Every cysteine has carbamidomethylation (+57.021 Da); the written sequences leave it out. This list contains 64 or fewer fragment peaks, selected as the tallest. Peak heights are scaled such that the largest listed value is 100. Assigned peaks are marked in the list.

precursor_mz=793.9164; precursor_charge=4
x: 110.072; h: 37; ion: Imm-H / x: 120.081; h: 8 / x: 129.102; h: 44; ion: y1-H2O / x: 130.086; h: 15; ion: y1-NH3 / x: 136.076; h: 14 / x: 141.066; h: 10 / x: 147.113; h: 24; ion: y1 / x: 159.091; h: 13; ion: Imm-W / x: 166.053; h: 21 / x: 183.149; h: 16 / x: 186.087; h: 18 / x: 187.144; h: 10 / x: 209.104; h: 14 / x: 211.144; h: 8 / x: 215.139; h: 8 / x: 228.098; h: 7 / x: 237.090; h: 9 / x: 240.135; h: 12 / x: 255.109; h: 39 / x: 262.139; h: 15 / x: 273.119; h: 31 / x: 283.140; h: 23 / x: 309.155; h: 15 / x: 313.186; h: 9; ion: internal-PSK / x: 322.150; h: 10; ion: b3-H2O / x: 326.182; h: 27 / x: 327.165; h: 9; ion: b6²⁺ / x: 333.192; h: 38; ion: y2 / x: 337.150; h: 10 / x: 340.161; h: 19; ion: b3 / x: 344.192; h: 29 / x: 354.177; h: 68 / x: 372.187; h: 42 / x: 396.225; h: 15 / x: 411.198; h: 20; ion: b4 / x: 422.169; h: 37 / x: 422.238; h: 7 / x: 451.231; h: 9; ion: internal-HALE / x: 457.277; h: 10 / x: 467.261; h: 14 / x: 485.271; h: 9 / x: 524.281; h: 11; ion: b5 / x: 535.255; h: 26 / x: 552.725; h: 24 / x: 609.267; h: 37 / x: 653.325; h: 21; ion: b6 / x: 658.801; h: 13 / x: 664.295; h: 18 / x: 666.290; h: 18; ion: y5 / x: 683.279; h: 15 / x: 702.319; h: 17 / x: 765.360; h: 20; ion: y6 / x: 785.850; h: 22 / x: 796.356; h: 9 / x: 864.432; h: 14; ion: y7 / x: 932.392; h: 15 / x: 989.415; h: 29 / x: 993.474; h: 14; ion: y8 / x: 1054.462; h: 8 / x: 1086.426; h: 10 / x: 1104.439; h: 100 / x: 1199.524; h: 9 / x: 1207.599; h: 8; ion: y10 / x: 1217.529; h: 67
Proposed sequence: TTHALEPSKPLAHDEKPITIEVVSMDWK 90%
Chemical formula: C142H226N36O44S
Calculated monoisotopic mass: 3171.6274 Da
Error: +2.9 ppm
Matched intensity: 27%
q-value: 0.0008
Observed mass: 3171.636 Da

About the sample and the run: Enzyme: trypsin. Instrument: Q Exactive HF (fragmentation by HCD).